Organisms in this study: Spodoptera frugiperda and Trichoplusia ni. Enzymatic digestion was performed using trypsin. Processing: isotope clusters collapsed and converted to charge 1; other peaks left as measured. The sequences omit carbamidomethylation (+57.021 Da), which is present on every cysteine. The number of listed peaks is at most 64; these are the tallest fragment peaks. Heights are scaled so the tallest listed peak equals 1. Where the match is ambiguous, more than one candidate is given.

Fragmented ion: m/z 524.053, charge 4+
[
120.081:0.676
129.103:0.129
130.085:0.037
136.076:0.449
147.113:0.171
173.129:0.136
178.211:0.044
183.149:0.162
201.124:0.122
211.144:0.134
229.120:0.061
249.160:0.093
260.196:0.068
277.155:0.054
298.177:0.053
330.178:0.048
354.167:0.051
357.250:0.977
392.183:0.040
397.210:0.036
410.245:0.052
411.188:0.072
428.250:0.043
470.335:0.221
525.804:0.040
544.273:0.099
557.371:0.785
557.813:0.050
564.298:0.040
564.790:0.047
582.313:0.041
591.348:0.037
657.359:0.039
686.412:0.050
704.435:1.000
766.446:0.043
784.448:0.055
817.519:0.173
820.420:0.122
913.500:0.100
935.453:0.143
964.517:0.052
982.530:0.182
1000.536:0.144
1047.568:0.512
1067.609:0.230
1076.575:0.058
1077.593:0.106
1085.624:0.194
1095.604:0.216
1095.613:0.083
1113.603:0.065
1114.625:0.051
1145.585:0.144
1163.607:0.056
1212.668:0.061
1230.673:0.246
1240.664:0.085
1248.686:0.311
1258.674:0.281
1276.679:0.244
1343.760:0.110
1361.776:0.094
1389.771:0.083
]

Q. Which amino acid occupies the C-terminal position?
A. Lysine [K].

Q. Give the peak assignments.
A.
y1 +K	147.11
y2 +I	260.20
y3 +P	357.25
y4 +L	470.34
y5 +S	557.37
y6 +F	704.44
y7 +L	817.52
b4	428.25
b7 +DKL	784.45
b8 +E	913.50
b9 +S	1000.54
b10 +I	1113.60
b11 +Y	1276.68
b12 +L	1389.77
y1-H2O	129.10
y1-NH3	130.09
b4-H2O	410.25
b7-H2O	766.45
b9-H2O	982.53
b10-H2O	1095.60
b11-H2O	1258.67
a10	1085.62
a11	1248.69
a12	1361.78
internal SI-CO	173.13
internal LP-CO	183.15
internal SI	201.12
internal LP	211.14
internal ID	229.12
internal IY-CO	249.16
internal IY	277.16
internal SLP	298.18
imm. F	120.08
imm. Y	136.08

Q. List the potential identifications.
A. EGKIDKLESIYLFSLPIK
ID confidence: 0.99

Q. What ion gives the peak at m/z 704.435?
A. The peak at m/z 704.435 is assigned to y6, which represents the last 6 residues (FSLPIK), charge 1+.

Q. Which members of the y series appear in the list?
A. y1, y2, y3, y4, y5, y6 and y7.

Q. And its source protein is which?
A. Small ribosomal subunit protein uS5 (LOC118263612, Q8I865, Spodoptera frugiperda), residues 62 to 79.